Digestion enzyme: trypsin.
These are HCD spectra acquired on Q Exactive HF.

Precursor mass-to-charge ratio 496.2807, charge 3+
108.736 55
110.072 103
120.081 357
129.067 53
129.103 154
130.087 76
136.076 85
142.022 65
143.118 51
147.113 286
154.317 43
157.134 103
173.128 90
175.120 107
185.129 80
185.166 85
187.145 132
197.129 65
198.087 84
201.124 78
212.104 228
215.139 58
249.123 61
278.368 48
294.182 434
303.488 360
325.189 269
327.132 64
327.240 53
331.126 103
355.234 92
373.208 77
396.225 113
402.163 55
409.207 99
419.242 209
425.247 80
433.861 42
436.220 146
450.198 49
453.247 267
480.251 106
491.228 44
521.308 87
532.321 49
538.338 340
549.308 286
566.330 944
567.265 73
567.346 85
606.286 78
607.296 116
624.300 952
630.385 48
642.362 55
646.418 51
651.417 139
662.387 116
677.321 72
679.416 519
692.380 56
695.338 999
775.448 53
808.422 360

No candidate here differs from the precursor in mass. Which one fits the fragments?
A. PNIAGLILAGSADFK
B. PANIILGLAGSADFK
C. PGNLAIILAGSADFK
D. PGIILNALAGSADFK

A, which is PNIAGLILAGSADFK.

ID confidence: 99%
Peak assignments:
y1: 147.113
y2: 294.182
y3: 409.207
y4: 480.251
y6: 624.300
y7: 695.338
y8: 808.422
b2: 212.104
b3: 325.189
b4: 396.225
b5: 453.247
b6: 566.330
b7: 679.416
y1-H2O: 129.103
y1-NH3: 130.087
y6-H2O: 606.286
y7-H2O: 677.321
b5-NH3: 436.220
b6-NH3: 549.308
b7-NH3: 662.387
a6: 538.338
a7: 651.417
internal AG: 129.067
internal IA-CO: 157.134
internal IA: 185.129
internal GSAD: 331.126
internal IAGL: 355.234
F immonium: 120.081